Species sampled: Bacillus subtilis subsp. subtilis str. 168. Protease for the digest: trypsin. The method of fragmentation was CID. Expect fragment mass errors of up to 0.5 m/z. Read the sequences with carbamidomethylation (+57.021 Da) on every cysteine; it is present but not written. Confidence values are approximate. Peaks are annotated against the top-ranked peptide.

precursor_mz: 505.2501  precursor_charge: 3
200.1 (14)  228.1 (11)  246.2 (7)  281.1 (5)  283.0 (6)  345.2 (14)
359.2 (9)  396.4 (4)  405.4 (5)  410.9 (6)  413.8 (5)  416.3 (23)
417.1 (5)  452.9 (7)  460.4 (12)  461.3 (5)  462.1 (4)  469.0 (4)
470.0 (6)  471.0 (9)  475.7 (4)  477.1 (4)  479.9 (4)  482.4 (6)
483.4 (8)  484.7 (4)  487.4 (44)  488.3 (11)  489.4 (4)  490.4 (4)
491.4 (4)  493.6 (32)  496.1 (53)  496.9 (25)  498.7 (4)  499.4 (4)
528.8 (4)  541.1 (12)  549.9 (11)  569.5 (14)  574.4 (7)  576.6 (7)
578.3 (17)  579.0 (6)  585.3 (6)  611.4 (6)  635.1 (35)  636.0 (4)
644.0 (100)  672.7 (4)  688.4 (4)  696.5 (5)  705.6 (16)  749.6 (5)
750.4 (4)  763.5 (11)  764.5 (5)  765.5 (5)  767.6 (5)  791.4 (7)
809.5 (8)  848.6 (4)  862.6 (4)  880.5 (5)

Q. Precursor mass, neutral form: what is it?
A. Multiplying (m/z − 1.00728) by 3 gives a neutral mass of 1512.728 Da.

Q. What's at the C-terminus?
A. Arginine (R)

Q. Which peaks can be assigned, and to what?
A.
y3 +GLR: 345.2
y4 +A: 416.3
y5 +A: 487.4
y6 +S: 574.4
y7 +N: 688.4
y9²⁺ +CA: 460.4
y10²⁺ +H: 528.8
y12²⁺ +MV: 644.0
b2 +NL: 228.1
b3 +M: 359.2
b7²⁺: 413.8
b8²⁺ +N: 471.0
b10²⁺ +SA: 549.9
b11²⁺ +A: 585.3
y11-H2O²⁺: 569.5
y12-H2O²⁺: 635.1
a2: 200.1
y11²⁺ or b5-NH3: 578.3
y4 M+1: 417.1
y5 M+1: 488.3

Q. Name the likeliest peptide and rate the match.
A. NLMVHCANSAAGLR (prob. 0.99)

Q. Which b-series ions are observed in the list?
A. b2, b3, b7, b8, b10 and b11.

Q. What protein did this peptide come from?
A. Alanine racemase 1 (alr1, P10725), residues 197 to 210.